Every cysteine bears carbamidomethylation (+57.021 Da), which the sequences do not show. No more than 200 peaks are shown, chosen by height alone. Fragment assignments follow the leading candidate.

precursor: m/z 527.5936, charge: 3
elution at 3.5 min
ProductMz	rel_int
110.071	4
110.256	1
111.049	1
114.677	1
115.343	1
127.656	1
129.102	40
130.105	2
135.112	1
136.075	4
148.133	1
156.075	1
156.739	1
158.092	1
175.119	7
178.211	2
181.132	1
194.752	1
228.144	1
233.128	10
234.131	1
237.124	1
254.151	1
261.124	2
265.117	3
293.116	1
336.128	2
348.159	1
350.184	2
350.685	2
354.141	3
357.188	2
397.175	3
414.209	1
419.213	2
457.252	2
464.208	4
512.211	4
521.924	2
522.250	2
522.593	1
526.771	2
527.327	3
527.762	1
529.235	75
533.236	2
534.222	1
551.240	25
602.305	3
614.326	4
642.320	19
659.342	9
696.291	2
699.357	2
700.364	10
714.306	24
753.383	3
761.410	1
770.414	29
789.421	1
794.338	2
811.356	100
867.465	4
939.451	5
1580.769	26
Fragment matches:
y1: 175.119
y4: 464.208
y5: 551.240
y6: 714.306
y7: 811.356
y8: 939.451
b2: 228.144
b3: 357.188
b4: 414.209
b5: 529.235
b5^2: 265.117
b6: 642.320
b7: 770.414
b8: 867.465
y1-NH3: 158.092
y5-H2O: 533.236
y6-H2O: 696.291
y7-NH3: 794.338
y7-H2O^2: 397.175
b5-NH3: 512.211
b7-NH3: 753.383
a6: 614.326
p-NH3^3: 521.924
p: 1580.769
internal PY-CO: 233.128
internal PY: 261.124
immonium Y: 136.075
internal PY-CO M+1: 234.131
Peptide call: RAEGDIKPYSSSDR
P(correct): 0.99
PTMs: none; Matched intensity: 77%; Bond coverage: 10 of 13; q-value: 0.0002; Neutral mass: 1579.759 Da; Stretches of unproven order: R1-A2, S11-D13

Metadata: Peptides were generated by digestion with trypsin. Instrument used: Orbitrap Fusion Lumos.